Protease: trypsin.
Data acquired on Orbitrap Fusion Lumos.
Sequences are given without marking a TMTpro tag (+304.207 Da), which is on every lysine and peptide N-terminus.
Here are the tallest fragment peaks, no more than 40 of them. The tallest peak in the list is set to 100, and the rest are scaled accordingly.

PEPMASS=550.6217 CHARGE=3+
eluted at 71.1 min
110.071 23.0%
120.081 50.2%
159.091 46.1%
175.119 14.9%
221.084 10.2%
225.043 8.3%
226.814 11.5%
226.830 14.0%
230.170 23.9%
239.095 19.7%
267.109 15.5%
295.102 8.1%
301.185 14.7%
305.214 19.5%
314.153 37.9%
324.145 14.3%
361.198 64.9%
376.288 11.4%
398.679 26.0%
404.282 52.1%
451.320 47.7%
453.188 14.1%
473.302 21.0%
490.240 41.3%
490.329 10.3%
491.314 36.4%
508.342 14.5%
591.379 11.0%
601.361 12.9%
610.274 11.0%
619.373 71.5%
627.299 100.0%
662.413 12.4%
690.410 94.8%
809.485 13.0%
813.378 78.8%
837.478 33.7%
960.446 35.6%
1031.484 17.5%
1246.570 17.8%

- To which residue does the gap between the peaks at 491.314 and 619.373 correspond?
  The spacing of 128.059 matches glutamine (Q), whose residue mass is 128.059.

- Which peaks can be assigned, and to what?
  y1 at 175.119 | y2 at 361.198 | y3 at 490.240 | y4 at 627.299 | y4++ at 314.153 | y5 at 813.378 | y6 at 960.446 | y7 at 1031.484 | y9 at 1246.570 | b1 at 404.282 | b2 at 491.314 | b3 at 619.373 | b4 at 690.410 | b5 at 837.478 | y4-NH3 at 610.274 | y5-NH3++ at 398.679 | b2-H2O at 473.302 | b3-H2O at 601.361 | a1 at 376.288 | a3 at 591.379 | a4 at 662.413 | a5 at 809.485 | internal HE at 267.109 | internal WH at 324.145 | internal WHE at 453.188 | imm. H at 110.071 | imm. F at 120.081 | imm. W at 159.091 | whole tag at 305.214

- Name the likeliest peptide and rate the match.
  VSQAFWHEWR
Estimated probability: 99%